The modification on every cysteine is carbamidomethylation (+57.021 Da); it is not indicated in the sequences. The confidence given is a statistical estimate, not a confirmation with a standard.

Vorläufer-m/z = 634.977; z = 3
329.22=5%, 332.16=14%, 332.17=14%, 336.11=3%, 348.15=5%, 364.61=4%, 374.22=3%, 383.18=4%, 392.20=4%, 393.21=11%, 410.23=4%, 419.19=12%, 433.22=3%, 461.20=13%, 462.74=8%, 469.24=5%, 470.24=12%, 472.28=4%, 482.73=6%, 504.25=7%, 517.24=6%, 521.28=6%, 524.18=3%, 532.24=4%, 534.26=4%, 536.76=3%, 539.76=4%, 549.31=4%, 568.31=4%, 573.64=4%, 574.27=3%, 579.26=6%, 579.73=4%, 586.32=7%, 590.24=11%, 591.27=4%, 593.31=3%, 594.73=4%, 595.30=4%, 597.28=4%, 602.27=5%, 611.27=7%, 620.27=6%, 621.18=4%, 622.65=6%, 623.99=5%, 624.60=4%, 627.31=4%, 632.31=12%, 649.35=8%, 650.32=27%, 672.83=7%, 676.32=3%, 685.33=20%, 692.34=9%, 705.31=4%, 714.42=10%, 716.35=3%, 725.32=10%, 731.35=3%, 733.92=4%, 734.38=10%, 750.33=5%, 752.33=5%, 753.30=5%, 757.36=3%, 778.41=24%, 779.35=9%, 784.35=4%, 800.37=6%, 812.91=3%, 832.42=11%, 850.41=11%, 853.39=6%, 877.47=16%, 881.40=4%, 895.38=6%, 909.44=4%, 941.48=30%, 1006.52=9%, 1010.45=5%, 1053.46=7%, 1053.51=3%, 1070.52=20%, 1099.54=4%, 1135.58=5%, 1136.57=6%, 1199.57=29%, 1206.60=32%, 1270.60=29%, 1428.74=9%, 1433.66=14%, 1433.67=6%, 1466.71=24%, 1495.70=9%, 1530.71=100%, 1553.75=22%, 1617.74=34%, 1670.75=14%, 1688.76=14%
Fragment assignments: 393.21 = y3 +M(+15.99)VK, 650.32 = y5 +EQ, 778.41 = y6 +K, 941.48 = y7 +Y, 1070.52 = y8 +E, 1199.57 = y9 +E, 1270.60 = y10 +A, 1433.66 = y11 +Y, 1530.71 = y12 +P, 1617.74 = y13 +S, 627.31 = b11++, 329.22 = y3-CH4SO, 504.25 = y4-NH3, 586.32 = y5-CH4SO, 632.31 = y5-H2O, 877.47 = y7-CH4SO, 1006.52 = y8-CH4SO, 591.27 = y9-H2O++, 1206.60 = y10-CH4SO, 1466.71 = y12-CH4SO, 1553.75 = y13-CH4SO, 800.37 = y13-H2O++, 332.16 = internal-PYA, 348.15 = internal-SPY, 419.19 = internal-ASPY, 461.20 = internal-PYAE, 590.24 = internal-PYAEE
Sequences that fit:
1. TLASPYAEEYKEQM(+15.99)VK (0.99)
Mods: oxidation on M14; Formula: C84H131N19O29S; Bond coverage: 10 of 15; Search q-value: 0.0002; Source protein: Apolipoprotein A-I-2 (O57524); Neutral mass: 1901.909 Da; Residues whose order the peaks leave open: T1-A3, E12-Q13, M14-K16

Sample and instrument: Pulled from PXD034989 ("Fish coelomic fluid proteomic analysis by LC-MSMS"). Proteins were digested with trypsin. Acquisition instrument: timsTOF Pro.